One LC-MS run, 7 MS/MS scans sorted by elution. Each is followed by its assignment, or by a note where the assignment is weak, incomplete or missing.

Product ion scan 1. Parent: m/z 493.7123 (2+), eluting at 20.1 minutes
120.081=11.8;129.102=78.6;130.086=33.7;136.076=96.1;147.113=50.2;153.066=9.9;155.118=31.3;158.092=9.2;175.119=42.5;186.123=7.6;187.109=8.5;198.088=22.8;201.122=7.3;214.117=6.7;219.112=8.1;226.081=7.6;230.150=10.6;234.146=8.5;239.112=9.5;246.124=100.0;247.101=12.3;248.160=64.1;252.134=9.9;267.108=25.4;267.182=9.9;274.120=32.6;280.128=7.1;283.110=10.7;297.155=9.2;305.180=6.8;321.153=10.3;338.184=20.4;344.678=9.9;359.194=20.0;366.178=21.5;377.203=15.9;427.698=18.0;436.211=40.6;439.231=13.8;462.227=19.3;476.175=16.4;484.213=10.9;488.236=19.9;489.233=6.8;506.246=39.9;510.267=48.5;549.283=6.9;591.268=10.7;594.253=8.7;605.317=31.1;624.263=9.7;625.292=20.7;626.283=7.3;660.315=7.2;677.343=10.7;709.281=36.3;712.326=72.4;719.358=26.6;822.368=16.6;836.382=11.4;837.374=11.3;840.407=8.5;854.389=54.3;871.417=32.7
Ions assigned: 175.119 is y1, 338.184 is y2, 439.231 is y3, 510.267 is y4, 625.292 is y5, 712.326 is y6, 158.092 is y1-17, 321.153 is y2-17, 136.076 is imm(Y)
Candidate peptides:
#1 (-17.03)-QYSDATYR (prob. 0.99)
Probably co-isolated: YLDC(+57.02)EGTK [z=2] - 147.113 is y1, 248.160 is y2, 305.180 is y3, 594.253 is y5, 709.281 is y6, 822.368 is y7

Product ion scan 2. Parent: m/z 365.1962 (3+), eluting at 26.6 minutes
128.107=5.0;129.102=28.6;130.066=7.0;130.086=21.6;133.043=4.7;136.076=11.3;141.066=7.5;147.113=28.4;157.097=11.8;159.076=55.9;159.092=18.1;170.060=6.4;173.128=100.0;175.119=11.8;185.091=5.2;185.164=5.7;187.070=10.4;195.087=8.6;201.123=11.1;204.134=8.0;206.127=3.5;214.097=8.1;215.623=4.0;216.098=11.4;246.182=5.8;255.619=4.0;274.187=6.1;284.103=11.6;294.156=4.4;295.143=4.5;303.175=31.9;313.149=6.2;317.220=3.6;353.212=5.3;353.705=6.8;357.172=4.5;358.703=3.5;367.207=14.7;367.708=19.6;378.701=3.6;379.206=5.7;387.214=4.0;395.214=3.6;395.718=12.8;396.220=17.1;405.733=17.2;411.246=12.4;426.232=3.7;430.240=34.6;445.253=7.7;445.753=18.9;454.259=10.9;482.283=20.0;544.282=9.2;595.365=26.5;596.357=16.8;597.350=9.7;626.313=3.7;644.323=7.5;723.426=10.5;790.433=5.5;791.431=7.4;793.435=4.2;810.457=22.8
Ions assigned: 147.113 is y1, 204.134 is y2, 317.220 is y3, 129.102 is y1-18, 130.086 is y1-17, 133.043 is imm(C(cam))
Candidate peptides:
#1 KM(+15.99)EVC(+57.02)LLGK (prob. 0.90)

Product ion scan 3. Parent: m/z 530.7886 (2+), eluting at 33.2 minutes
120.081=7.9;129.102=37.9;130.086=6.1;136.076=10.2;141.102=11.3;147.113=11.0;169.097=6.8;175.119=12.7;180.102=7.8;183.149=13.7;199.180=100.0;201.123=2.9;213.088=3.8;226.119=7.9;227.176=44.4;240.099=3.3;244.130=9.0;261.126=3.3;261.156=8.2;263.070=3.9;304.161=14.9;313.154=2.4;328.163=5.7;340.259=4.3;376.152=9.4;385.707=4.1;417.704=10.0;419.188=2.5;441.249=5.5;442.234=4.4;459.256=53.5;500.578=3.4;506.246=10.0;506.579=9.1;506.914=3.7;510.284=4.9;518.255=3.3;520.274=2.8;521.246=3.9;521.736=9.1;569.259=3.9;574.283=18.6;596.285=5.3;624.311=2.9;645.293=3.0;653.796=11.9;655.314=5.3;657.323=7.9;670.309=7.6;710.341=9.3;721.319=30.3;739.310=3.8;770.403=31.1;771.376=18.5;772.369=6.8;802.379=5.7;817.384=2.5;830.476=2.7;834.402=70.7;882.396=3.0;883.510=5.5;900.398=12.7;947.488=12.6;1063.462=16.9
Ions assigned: 147.113 is y1, 261.156 is y2, 459.256 is y4, 574.283 is y5, 721.319 is y6, 834.402 is y7, 417.704 is y7^2, 947.488 is y8, 227.176 is b2, 340.259 is b3, 129.102 is y1-18, 130.086 is y1-17, 244.130 is y2-17, 441.249 is y4-18, 442.234 is y4-17, 657.323 is y6-64, 770.403 is y7-64, 817.384 is y7-17, 385.707 is y7-64^2, 199.180 is a2, 213.088 is internal DP, 261.126 is internal IM(+15.99), 263.070 is internal M(+15.99)D, 376.152 is internal IM(+15.99)D
Candidate peptides:
#1 IIIM(+15.99)DPTNK (prob. 0.99)

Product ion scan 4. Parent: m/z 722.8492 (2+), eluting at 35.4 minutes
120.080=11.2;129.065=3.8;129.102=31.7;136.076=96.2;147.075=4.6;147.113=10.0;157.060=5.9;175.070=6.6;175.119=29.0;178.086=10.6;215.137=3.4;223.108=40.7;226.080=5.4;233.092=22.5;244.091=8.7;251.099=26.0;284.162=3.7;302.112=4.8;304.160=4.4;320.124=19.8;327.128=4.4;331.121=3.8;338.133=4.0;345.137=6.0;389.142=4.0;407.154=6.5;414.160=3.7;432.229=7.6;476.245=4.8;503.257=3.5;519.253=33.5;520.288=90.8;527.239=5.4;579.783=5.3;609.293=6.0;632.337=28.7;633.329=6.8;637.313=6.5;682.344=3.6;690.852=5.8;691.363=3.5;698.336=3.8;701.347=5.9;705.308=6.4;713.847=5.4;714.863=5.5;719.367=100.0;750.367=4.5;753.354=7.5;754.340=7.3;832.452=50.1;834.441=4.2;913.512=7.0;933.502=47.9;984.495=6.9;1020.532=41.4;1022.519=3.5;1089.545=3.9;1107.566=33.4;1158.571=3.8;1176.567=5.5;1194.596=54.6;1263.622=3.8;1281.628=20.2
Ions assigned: 175.119 is y1, 304.160 is y2, 519.253 is y4, 632.337 is y5, 719.367 is y6, 832.452 is y7, 933.502 is y8, 1020.532 is y9, 1107.566 is y10, 1194.596 is y11, 1281.628 is y12, 338.133 is b3, 1089.545 is y10-18, 1263.622 is y12-18, 233.092 is b2-18, 320.124 is b3-18, 407.154 is b4-18, 223.108 is a2, 713.847 is prec-18^2, 147.075 is internal SS-28, 157.060 is internal SS-18, 175.070 is internal SS, 215.137 is internal TL, 136.076 is imm(Y)
Candidate peptides:
#1 YSSSSTLSLSQER (prob. 0.99)

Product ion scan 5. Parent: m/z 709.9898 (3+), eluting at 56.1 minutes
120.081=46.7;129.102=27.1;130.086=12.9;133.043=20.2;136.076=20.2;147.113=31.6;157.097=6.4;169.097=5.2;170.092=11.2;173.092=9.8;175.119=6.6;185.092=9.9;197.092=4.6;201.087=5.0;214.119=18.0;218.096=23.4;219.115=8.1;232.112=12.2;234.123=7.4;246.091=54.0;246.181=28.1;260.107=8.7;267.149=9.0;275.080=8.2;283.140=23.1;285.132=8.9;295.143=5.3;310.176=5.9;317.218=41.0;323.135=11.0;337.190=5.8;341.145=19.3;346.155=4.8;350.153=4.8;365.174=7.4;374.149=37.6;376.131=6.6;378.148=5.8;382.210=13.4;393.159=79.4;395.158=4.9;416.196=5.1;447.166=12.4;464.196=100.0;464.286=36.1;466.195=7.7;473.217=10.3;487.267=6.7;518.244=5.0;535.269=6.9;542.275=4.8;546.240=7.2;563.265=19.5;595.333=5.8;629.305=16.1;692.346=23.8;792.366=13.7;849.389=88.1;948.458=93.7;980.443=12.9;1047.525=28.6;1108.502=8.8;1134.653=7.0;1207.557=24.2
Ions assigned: 147.113 is y1, 201.087 is b2, 129.102 is y1-18, 130.086 is y1-17, 173.092 is a2, 133.043 is imm(C(cam)), 136.076 is imm(Y)
Candidate peptides:
#1 AEC(+57.02)EEYC(+57.02)GVVKDDAELLK (prob. 0.60)
Probably co-isolated: VNC(+57.02)VVGYSGFYR [z=2] - 175.119 is y1, 214.119 is b2, 374.149 is b3, 473.217 is b4, 542.275 is y4, 629.305 is b6, 792.366 is b7, 849.389 is y7, 948.458 is y8, 1047.525 is y9, 1207.557 is y10

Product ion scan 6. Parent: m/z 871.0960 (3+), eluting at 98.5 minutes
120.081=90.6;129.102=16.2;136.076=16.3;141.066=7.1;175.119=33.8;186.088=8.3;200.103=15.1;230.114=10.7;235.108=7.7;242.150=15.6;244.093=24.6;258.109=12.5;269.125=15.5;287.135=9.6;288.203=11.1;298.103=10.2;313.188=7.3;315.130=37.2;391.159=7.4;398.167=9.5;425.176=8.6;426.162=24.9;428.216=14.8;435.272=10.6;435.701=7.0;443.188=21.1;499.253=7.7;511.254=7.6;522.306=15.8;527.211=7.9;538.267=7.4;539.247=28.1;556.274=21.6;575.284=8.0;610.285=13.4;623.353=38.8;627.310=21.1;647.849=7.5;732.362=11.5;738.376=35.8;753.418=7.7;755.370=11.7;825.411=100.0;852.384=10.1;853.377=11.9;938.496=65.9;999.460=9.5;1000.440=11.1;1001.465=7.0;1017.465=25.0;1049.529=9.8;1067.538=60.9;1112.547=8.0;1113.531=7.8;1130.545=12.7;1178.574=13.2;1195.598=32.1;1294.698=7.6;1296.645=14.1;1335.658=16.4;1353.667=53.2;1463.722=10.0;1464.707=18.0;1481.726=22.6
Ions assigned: 175.119 is y1, 288.203 is y2, 435.272 is y3, 522.306 is y4, 623.353 is y5, 738.376 is y6, 825.411 is y7, 938.496 is y8, 1067.538 is y9, 1195.598 is y10, 1296.645 is y11, 1353.667 is y12, 1481.726 is y13, 244.093 is b2, 315.130 is b3, 443.188 is b4, 556.274 is b5, 627.310 is b6, 755.370 is b7, 1017.465 is b9, 1130.545 is b10, 1049.529 is y9-18, 1178.574 is y10-17, 1335.658 is y12-18, 1463.722 is y13-18, 1464.707 is y13-17, 732.362 is y13-18^2, 298.103 is b3-17, 425.176 is b4-18, 426.162 is b4-17, 538.267 is b5-18, 539.247 is b5-17, 610.285 is b6-17, 852.384 is b8-18, 853.377 is b8-17, 999.460 is b9-18, 1000.440 is b9-17, 1112.547 is b10-18, 1113.531 is b10-17, 287.135 is a3, 186.088 is internal QG, 200.103 is internal AQ, 230.114 is internal TQ, 235.108 is internal SF, 242.150 is internal QL, 258.109 is internal QE, 313.188 is internal AQL, 391.159 is internal QDF, 428.216 is internal DAQL, 120.081 is imm(F)
Candidate peptides:
#1 QDAQLAQDFIQGTQELSDTSFIR (prob. 0.99)

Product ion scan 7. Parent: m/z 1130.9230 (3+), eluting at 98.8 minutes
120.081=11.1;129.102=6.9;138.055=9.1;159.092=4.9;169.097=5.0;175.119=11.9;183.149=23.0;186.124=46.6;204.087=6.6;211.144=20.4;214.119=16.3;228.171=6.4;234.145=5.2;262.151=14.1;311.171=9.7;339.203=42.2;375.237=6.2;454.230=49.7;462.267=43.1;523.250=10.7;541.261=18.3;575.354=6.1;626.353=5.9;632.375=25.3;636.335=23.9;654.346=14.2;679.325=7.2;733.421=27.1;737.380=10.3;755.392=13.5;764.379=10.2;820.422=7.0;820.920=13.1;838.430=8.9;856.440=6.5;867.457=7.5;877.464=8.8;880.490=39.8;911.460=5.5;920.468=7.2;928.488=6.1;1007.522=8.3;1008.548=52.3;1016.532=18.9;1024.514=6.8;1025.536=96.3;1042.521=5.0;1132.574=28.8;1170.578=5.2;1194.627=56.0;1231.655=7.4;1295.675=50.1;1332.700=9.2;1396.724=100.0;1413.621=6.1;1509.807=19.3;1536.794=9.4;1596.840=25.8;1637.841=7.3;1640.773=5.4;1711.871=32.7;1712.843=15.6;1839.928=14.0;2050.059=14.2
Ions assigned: 234.145 is y2, 1231.655 is y11, 1332.700 is y12, 1536.794 is y14, 1637.841 is y15, 679.325 is b12^2, 764.379 is b14^2, 820.920 is b15^2, 877.464 is b16^2, 129.102 is y1-18, 867.457 is y16-17^2, 1008.548 is y19-18^2, 120.081 is imm(F)
Candidate peptides:
#1 DKKHDATM(+15.99)SVLDIGLLTGFTVDTNDLNLLSK (prob. 0.90)

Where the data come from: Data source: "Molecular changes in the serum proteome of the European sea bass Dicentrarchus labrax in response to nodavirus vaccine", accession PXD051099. The sample comes from Dicentrarchus labrax. Serum proteins run briefly into SDS-PAGE, excised as a single band, trypsin digested; peptides separated by reverse-phase nanoLC (Vanquish Neo) and analysed label-free on an Orbitrap Exploris 480. Recorded for this sample: material: blood serum. Proteins were subjected to digestion with trypsin. Data acquired on Orbitrap Exploris 480.